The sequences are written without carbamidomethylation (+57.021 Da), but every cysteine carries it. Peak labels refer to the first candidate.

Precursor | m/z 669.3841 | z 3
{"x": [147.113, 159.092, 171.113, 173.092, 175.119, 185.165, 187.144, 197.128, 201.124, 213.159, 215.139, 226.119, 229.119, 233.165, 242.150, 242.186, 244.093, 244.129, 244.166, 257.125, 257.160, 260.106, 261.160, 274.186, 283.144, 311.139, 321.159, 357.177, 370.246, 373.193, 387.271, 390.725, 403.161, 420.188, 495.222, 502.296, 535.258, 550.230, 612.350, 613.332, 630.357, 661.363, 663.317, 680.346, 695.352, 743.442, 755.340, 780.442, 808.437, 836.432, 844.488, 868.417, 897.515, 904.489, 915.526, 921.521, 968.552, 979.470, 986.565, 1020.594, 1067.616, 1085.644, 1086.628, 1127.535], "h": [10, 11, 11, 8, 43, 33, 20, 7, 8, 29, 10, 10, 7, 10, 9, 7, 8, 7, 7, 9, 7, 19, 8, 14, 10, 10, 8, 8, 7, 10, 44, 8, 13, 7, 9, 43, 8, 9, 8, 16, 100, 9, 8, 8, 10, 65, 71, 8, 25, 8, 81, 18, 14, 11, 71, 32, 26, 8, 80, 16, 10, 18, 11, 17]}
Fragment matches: 630.357 -> y5, 844.488 -> y7, 986.565 -> y9, 915.526 -> y8, 743.442 -> y6, 387.271 -> y3, 175.119 -> y1, 502.296 -> y4, 185.165 -> int. LV-CO, 921.521 -> b7, 213.159 -> int. LV, 968.552 -> y9-H2O, 808.437 -> b6, 187.144 -> int. TL-CO, 1085.644 -> y10, 613.332 -> y5-NH3, 1020.594 -> b8, 274.186 -> y2, 897.515 -> y8-H2O, 171.113 -> int. VA, 904.489 -> b7-NH3, 233.165 -> int. FL-CO, 226.119 -> int. AAT-H2O, 215.139 -> int. TL, 311.139 -> int. YF, 283.144 -> int. YF-CO, 1067.616 -> y10-H2O, 661.363 -> b5, 242.150 -> int. LQ, 257.125 -> int. QQ, 357.177 -> int. LQD, 261.160 -> int. FL, 780.442 -> a6, 201.124 -> int. DI-CO, 612.350 -> y5-H2O, 244.093 -> int. QD, 173.092 -> int. AT, 229.119 -> int. DI, 420.188 -> int. QQY, 370.246 -> b3, 244.129 -> int. AAT, 257.160 -> y2-NH3, 242.186 -> b2, 197.128 -> int. TL-H2O
Assignment: LKQQYFLVAATLQDIVR
Estimated confidence: confident
Modified residues: none
Molecular formula: C93H152N24O25
Calculated mass: 2005.1360 Da
Mass error: -2.8 ppm
Intensity explained: 79%
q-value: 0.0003
Measured neutral mass: 2005.130 Da

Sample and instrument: The biological material was derived from Trichuris suis. Peptides were generated by digestion with trypsin. Run on Q Exactive.